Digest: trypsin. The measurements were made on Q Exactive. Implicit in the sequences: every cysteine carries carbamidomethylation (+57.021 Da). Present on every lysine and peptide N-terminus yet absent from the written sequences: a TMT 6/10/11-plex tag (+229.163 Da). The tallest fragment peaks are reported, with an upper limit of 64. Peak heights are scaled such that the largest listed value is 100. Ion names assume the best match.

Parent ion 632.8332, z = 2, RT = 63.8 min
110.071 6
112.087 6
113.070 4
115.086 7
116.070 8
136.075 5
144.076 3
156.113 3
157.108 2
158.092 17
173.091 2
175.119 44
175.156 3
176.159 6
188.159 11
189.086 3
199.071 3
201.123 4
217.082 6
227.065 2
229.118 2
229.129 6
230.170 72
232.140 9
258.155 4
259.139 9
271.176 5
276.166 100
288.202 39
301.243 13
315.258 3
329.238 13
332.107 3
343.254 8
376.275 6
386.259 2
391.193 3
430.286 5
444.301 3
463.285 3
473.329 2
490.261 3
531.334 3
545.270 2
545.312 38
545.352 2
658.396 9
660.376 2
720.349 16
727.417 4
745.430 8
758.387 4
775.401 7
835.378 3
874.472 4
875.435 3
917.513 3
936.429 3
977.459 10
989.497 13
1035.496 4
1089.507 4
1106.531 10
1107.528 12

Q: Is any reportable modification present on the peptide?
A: Yes, it carries deamidation on N3.

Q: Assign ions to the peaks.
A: 276.166 [y(2)+], 230.170 [tag ion], 175.119 [y(1)+], 545.312 [b(3)+], 158.092 [y(1)-NH3+], 720.349 [y(6)+], 329.238 [b(1)+], 301.243 [a(1)+], 989.497 [b(7)+], 658.396 [b(4)+], 259.139 [y(2)-NH3+], 745.430 [b(5)+], 112.087 [imm R-NH3], 217.082 [int(TN(+0.98))], 430.286 [b(2)+], 727.417 [b(5)-H2O+], 201.123 [int(LS)], 874.472 [b(6)+], 258.155 [y(2)-H2O+], 391.193 [y(3)+], 835.378 [y(7)+], 936.429 [y(8)+], 199.071 [int(TN(+0.98)-H2O)], 332.107 [int(SED)], 189.086 [int(TN(+0.98)-CO)], 157.108 [y(1)-H2O+], 229.118 [int(N(+0.98)L)]

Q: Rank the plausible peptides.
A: VTN(+0.98)LSEDTR, probability 0.99

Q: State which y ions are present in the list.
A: y1, y2, y3, y6, y7 and y8.

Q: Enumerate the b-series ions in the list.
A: b1, b2, b3, b4, b5, b6 and b7.